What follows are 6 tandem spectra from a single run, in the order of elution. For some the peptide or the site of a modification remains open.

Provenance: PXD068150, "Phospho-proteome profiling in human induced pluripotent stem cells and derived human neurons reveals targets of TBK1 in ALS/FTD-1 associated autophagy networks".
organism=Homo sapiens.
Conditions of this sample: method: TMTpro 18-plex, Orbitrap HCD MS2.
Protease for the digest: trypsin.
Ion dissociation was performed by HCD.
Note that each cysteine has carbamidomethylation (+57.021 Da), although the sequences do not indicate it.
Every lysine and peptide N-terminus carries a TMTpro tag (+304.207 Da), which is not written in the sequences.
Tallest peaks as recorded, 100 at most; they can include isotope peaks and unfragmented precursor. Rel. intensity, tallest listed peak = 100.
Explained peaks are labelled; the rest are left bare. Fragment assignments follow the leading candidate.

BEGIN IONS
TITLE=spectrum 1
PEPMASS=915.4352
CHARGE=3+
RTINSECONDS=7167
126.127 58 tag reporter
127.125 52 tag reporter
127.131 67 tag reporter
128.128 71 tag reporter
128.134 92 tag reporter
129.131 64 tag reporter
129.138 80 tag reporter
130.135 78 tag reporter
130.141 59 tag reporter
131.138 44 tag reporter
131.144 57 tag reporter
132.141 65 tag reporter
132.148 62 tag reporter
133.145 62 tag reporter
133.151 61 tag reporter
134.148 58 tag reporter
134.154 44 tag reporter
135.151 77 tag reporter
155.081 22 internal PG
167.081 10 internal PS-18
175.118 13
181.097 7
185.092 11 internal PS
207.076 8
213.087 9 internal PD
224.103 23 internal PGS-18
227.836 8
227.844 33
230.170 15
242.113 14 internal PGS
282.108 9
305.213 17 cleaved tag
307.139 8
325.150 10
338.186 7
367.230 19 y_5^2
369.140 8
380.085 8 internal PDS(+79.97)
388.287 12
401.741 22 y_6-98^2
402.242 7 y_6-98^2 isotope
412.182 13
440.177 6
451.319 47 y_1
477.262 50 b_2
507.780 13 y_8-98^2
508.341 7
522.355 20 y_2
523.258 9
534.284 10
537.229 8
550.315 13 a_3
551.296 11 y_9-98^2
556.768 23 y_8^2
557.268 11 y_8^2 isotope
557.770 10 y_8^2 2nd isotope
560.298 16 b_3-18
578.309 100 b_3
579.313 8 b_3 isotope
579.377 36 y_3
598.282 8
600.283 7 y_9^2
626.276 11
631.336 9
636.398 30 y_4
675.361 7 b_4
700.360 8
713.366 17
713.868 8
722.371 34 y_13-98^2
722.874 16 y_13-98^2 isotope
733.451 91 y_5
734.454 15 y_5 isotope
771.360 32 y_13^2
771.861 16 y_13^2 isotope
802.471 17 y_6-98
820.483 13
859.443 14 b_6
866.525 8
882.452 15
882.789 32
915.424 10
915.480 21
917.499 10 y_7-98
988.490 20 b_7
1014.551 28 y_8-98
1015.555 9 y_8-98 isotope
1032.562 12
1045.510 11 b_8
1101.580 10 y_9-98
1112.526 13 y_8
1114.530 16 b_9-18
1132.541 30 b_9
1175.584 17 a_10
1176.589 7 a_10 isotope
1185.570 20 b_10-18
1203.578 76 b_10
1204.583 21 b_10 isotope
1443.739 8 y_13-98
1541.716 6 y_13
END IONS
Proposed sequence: GDTPPSEGSAPGSTSPDS(+79.97)PGGAK
Probability correct: 0.98
Modifications: phosphorylation on S18 | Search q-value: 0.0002 | From protein: Mitogen-activated protein kinase kinase kinase 12 (MAP3K12, Q12852)

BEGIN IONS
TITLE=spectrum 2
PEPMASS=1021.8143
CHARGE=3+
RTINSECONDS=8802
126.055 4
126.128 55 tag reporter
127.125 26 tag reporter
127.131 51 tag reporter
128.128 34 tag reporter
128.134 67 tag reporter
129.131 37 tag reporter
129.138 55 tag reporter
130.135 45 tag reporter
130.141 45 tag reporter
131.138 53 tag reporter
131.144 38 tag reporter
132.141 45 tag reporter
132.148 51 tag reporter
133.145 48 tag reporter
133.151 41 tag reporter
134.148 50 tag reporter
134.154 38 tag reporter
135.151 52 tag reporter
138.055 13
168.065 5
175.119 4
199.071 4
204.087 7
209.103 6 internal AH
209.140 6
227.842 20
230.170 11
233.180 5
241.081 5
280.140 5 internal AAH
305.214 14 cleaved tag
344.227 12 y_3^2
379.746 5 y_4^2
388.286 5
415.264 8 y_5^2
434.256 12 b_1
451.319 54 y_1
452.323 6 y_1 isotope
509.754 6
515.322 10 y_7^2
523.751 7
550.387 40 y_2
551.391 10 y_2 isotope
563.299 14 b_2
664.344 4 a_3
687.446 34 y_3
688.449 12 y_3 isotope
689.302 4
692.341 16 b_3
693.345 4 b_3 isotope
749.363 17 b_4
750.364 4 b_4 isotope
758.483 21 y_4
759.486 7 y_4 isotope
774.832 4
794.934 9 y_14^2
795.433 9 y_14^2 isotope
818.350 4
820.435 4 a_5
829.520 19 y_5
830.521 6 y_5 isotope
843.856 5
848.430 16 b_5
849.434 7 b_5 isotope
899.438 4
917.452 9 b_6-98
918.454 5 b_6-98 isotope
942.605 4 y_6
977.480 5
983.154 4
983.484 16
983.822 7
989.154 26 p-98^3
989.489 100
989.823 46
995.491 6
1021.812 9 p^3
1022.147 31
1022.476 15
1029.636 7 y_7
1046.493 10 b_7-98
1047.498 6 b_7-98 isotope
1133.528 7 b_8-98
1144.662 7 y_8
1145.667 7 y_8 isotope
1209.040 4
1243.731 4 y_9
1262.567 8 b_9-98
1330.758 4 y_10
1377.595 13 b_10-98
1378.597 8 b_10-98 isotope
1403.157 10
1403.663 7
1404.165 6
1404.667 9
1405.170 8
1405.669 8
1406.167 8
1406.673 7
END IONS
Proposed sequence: EEEGVS(+79.97)ESEDGGGSSVDSLAAHVK
Probability correct: 0.90
Next best: EEEGVSES(+79.97)EDGGGSSVDSLAAHVK (prob. 0.10)
Modifications: phosphorylation on S6 | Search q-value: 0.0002 | From protein: Centrosome-associated protein ALMS1 (ALMS1, Q8TCU4)

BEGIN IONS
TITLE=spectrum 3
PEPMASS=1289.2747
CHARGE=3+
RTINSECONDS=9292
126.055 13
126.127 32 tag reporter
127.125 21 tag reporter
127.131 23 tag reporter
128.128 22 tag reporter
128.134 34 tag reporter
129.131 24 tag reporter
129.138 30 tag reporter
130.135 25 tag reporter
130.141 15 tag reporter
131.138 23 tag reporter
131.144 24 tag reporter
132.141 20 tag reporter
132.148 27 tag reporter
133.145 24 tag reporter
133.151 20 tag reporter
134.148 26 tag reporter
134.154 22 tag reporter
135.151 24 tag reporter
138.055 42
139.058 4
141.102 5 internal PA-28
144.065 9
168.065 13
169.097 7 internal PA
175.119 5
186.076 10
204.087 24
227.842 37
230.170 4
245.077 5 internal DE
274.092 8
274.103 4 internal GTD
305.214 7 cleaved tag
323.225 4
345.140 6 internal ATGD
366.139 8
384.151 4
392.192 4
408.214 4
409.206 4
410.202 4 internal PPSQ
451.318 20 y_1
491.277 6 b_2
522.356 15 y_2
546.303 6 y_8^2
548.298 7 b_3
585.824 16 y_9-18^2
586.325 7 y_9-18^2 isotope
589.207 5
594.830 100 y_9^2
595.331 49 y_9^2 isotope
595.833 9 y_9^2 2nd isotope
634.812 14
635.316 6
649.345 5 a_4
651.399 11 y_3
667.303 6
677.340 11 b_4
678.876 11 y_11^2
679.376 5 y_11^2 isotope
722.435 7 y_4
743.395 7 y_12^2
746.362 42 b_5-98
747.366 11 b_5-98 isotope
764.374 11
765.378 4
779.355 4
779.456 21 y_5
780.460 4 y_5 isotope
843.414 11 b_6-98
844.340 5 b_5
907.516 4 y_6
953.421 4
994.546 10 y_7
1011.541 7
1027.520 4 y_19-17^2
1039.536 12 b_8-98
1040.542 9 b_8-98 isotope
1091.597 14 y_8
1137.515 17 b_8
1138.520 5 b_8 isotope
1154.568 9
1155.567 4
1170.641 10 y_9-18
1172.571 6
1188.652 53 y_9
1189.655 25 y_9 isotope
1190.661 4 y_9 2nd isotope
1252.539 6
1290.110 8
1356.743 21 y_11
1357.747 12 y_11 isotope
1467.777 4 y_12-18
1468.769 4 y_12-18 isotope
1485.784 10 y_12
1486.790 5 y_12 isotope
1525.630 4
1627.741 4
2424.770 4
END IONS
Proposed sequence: GEGES(+79.97)PPVNGTDEAAGATGDAIEPAPPSQGAEAK
Probability correct: 0.99
Modifications: phosphorylation on S5 | From protein: MARCKS-related protein (MARCKSL1, P49006)

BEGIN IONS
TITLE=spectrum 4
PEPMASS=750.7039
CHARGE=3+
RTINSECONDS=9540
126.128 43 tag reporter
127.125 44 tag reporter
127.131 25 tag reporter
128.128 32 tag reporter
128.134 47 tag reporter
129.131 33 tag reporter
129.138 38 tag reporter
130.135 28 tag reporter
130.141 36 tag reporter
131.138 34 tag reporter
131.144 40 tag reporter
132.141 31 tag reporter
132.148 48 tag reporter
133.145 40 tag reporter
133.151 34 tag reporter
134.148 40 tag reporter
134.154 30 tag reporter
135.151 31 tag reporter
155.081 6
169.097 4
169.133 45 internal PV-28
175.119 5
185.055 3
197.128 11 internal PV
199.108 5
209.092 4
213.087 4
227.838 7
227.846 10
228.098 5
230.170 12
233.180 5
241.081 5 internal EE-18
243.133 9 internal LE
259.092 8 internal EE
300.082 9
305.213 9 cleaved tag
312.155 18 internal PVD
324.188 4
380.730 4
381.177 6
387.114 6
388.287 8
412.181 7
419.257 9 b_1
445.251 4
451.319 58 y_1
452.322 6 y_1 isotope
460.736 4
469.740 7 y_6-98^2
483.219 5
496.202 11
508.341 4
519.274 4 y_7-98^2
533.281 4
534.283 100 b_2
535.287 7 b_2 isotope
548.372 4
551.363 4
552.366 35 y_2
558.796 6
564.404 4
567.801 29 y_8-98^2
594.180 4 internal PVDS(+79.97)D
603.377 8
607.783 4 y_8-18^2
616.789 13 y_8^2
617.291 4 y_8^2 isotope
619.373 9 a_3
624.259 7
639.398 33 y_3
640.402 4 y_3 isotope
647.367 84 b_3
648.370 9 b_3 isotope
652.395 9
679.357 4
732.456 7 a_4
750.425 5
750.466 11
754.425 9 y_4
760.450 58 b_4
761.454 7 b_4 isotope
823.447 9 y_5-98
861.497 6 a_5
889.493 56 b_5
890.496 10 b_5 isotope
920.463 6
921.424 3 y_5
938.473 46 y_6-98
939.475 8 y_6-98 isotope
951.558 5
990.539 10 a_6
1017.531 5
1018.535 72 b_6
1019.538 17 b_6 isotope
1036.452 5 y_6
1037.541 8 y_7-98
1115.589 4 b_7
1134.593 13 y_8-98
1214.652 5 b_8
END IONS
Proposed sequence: NDILEEPVDS(+79.97)DSTK
Probability correct: 0.99
Modifications: phosphorylation on S10 | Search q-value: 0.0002 | From protein: Zinc finger protein 644 (ZNF644, Q9H582)

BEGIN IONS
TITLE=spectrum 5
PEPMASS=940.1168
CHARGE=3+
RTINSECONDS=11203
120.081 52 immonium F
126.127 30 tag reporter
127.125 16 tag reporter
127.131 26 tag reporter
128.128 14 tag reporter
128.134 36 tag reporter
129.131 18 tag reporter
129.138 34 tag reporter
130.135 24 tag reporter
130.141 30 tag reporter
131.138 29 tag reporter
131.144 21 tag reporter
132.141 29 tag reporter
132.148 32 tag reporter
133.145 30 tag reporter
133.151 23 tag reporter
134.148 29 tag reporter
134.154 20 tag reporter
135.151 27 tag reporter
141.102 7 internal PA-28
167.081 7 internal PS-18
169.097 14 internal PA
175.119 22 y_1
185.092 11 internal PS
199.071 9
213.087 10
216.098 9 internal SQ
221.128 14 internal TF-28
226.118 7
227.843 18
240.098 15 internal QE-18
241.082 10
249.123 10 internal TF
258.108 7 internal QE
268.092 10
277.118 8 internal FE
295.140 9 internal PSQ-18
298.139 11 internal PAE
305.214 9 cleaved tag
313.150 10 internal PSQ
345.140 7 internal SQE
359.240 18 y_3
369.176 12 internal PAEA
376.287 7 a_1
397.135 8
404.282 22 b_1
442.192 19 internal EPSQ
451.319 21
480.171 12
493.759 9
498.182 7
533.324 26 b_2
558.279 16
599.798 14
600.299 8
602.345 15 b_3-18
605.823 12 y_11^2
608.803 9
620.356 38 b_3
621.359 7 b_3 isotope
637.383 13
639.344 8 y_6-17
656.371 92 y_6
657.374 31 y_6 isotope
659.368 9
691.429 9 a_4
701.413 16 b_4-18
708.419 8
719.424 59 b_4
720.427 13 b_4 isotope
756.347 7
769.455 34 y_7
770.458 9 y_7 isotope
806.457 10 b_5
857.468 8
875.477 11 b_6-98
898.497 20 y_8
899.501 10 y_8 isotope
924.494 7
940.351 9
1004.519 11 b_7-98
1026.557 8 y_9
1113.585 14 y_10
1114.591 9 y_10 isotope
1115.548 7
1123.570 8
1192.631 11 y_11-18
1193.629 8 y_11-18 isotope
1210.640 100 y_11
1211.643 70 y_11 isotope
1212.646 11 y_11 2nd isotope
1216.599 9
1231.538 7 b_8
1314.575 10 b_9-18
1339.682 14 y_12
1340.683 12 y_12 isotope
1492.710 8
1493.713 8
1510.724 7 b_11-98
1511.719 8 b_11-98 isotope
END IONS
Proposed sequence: VESVSS(+79.97)EETFEPSQELPAEALR
Probability correct: 0.95
Modifications: phosphorylation on S6 | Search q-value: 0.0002 | From protein: Glycogenin-2 (GYG2, O15488)

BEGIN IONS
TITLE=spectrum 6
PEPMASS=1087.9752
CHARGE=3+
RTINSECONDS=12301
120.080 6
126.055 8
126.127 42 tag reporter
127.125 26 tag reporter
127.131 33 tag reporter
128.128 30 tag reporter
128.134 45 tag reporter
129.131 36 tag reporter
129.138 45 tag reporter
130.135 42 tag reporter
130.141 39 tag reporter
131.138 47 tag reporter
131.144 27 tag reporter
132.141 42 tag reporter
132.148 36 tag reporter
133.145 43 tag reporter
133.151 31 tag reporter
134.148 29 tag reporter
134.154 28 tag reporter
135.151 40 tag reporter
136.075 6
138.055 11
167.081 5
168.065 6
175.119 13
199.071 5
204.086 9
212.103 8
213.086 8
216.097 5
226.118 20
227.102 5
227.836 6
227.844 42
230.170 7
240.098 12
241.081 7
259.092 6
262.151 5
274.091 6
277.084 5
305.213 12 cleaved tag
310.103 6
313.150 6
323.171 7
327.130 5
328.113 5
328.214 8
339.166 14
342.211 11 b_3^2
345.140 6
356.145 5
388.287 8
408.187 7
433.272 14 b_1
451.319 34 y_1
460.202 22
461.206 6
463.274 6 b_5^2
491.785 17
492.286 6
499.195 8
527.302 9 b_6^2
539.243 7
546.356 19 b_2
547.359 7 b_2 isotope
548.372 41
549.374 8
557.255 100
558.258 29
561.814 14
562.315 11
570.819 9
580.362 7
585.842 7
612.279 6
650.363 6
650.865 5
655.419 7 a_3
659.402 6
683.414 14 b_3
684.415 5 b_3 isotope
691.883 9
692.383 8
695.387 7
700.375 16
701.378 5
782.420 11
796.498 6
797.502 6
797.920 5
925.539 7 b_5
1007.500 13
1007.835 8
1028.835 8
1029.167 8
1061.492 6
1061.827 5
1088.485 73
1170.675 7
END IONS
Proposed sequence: QLHELQAKITALS(+79.97)EKQK
Probability correct: 0.55
Next best: QLHELQAKIT(+79.97)ALSEKQK (prob. 0.30)
From protein: PHD finger protein 21A (PHF21A, Q96BD5)